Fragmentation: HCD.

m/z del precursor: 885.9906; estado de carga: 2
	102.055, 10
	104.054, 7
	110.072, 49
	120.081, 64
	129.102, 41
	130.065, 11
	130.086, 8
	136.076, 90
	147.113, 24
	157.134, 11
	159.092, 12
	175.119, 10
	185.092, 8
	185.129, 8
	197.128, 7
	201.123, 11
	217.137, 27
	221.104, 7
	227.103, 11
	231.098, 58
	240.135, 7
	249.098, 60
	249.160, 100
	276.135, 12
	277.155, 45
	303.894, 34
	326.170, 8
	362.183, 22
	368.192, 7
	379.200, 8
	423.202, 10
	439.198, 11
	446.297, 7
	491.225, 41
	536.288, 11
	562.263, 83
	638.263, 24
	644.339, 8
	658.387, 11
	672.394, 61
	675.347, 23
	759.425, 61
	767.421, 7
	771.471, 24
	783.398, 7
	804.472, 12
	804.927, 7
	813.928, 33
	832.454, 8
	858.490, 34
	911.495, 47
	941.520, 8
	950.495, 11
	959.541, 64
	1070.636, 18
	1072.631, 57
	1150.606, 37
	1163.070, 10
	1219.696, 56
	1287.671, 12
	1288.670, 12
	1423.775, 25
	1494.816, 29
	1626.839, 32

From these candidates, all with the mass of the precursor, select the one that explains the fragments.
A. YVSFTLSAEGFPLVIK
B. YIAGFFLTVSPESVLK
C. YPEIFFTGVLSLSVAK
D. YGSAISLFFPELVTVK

B fits best.

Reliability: firm, 99%
Labelled peaks: 147.113 [y1], 446.297 [y4], 672.394 [y6], 759.425 [y7], 858.490 [y8], 959.541 [y9], 1072.631 [y10], 1219.696 [y11], 1423.775 [y13], 1494.816 [y14], 277.155 [b2], 129.102 [y1-18], 130.086 [y1-17], 941.520 [y9-18], 249.160 [a2], 157.134 [internal IA-28], 185.092 [internal SP], 185.129 [internal IA], 201.123 [internal TV], 227.103 [internal PE], 276.135 [internal AGF], 423.202 [internal AGFF], 102.055 [immonium E], 120.081 [immonium F], 136.076 [immonium Y]